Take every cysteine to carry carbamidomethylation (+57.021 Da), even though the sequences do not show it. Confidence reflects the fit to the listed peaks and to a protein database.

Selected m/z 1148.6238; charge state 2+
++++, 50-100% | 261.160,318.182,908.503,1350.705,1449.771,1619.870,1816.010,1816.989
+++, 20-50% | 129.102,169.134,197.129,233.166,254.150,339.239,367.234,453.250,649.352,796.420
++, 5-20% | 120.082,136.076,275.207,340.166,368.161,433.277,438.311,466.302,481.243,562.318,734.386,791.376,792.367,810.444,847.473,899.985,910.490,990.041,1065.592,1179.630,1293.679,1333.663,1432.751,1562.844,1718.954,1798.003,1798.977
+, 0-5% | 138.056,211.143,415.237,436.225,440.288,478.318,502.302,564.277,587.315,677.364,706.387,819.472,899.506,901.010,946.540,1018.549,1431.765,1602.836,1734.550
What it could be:
1. IFGYPVGIVGNNGVLFSESAKK 0.99
PTMs: none
Mass error: +2.9 ppm
Cleavages seen: 16 of 21
Source protein: Methylcrotonoyl-CoA carboxylase beta chain, mitochondrial (MCCC2, Q9HCC0)
Order not fixed by the main ion series: I1-F2, G13-L15, S19-A20
Marked peaks:
120.082	F immonium
129.102	y1-H2O
136.076	Y immonium
169.134	int(PV-CO)
197.129	int(PV)
233.166	a2
254.150	int(PVG)
261.160	b2
275.207	y2
318.182	b3
367.234	int(PVGI)
368.161	int(FGY)
433.277	y4
453.250	a4
466.302	int(PVGIV)
481.243	b4
562.318	y5
649.352	y6
677.364	b6
706.387	a7
734.386	b7
796.420	y7
810.444	y16 2+
819.472	a8
847.473	b8
899.506	y18-H2O 2+
899.985	y18-NH3 2+
908.503	y18 2+
946.540	b9
990.041	y19 2+
1018.549	y20 2+
1065.592	y10
1179.630	y11
1293.679	y12
1333.663	y13-NH3
1350.705	y13
1431.765	y14-H2O
1432.751	y14-NH3
1449.771	y14
1562.844	y15
1602.836	y16-NH3
1619.870	y16
1718.954	y17
1798.003	y18-H2O
1798.977	y18-NH3
1816.010	y18

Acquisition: The sample was sourced from Homo sapiens. Sample details: material: liver tissue; method: LC-MS/MS, Q Exactive HF. Digested with trypsin. Fragmentation technique: HCD.